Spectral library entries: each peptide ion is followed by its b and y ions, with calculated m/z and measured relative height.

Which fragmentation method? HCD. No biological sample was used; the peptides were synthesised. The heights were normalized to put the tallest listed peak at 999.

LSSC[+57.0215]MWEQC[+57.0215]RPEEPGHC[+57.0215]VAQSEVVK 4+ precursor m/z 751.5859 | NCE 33
147.113 855 y1
173.128 999 y3++
201.123 796 b2
246.181 621 y2
345.250 209 y3
561.324 195 y5
578.793 383 y10++
607.303 109 y11++
655.830 952 y12++
689.383 131 y6
703.998 186 y18+++
720.351 239 y13++
747.013 216 y19+++
760.420 582 y7
809.039 788 y20+++
833.399 275 y15++
852.719 622 y21+++
859.488 381 y8
911.449 223 y16++
935.073 264 y23+++
964.084 455 y24+++
991.465 235 y17++
1019.519 609 y9
1055.494 195 y18++
1120.015 330 y19++
1213.055 395 y20++
1278.575 150 y21++
1310.652 220 y12

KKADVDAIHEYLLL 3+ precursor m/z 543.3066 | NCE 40
129.102 530 b2++
132.102 902 y1
222.134 5 b4++
245.186 188 y2
257.197 125 b2
328.234 40 b3
329.182 12 b6++
364.701 12 b7++
421.243 13 b8++
443.261 56 b4
489.772 630 b9++
542.330 44 b5
554.293 999 b10++
635.825 307 b11++
657.357 54 b6
692.367 57 b12++
728.394 66 b7
841.478 259 b8
978.537 30 b9
1107.579 22 b10
1270.643 8 b11

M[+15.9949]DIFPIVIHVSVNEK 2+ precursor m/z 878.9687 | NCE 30
147.113 97 y1
263.070 356 b2
376.154 999 b3
523.222 128 b4
576.299 106 y5
617.861 253 y11++
620.275 21 b5
675.367 84 y6
691.396 170 y12++
747.938 29 y13++
812.426 199 y7
925.510 170 y8
1024.579 135 y9
1137.663 43 y10
1234.715 934 y11
1381.784 279 y12